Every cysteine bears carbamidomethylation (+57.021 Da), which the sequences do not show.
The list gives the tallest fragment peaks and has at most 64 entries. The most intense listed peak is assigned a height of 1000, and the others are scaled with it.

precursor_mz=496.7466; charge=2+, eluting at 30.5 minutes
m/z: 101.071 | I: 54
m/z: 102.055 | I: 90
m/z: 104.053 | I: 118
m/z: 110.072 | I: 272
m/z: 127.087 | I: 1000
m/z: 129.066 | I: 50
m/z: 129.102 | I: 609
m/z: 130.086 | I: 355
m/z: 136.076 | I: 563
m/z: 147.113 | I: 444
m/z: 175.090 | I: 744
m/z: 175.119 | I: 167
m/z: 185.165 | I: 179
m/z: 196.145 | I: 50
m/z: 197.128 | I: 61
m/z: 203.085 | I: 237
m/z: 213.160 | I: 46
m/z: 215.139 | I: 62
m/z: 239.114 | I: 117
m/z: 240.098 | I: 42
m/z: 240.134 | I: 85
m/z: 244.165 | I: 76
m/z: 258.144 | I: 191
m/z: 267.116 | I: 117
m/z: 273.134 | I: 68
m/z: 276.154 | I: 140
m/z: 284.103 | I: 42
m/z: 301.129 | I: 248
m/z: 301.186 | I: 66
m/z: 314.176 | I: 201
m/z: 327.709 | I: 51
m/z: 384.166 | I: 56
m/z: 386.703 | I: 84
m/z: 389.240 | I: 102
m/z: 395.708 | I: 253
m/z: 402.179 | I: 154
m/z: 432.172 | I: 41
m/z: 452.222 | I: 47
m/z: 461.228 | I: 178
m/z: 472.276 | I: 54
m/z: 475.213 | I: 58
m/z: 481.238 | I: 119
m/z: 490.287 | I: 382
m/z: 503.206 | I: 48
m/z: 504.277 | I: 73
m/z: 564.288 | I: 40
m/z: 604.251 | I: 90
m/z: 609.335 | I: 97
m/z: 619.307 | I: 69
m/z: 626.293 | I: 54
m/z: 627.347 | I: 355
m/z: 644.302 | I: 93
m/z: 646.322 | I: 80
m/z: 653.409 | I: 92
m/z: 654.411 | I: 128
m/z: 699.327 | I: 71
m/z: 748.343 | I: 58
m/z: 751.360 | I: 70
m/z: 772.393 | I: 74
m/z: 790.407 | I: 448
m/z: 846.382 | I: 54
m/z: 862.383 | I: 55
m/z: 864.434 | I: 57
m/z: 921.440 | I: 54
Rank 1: AMYHTLEK (prob. 0.99)
Calculated monoisotopic mass: 991.4797 Da | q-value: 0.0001 | Source protein: DNA (cytosine-5)-methyltransferase 3B (Dnmt3b, O88509) | Organism: Mus musculus | Measured neutral mass: 991.479 Da
Identified fragments:
ion	m/z
immonium E	102.055
immonium M	104.053
immonium H	110.072
y1-H2O	129.102
y1-NH3	130.086
immonium Y	136.076
y1	147.113
a2	175.090
int TL-H2O	197.128
b2	203.085
int TL	215.139
int HT	239.114
y2-H2O	258.144
int YH-CO	273.134
y2	276.154
int YH	301.129
y5 2+	314.176
int YHT-H2O	384.166
y6-H2O 2+	386.703
y3	389.240
y6 2+	395.708
int YHT	402.179
int MYH	432.172
y7-H2O 2+	452.222
y7 2+	461.228
y4-H2O	472.276
a4	475.213
int HTLE	481.238
y4	490.287
b4	503.206
b5	604.251
y5-H2O	609.335
y5	627.347
b6-H2O	699.327
y6-H2O	772.393
y6	790.407
b7	846.382
y7	921.440

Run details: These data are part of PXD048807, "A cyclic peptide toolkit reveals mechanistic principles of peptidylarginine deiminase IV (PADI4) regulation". Species sampled: Mus musculus. The sample: strain: E14 mouse embryonic stem cells; material: cell lysate; genotype: stable expression of human PADI4; extract: cyclic peptide pull-down. Digested with trypsin. The spectra come from Q Exactive, and fragmentation was by HCD.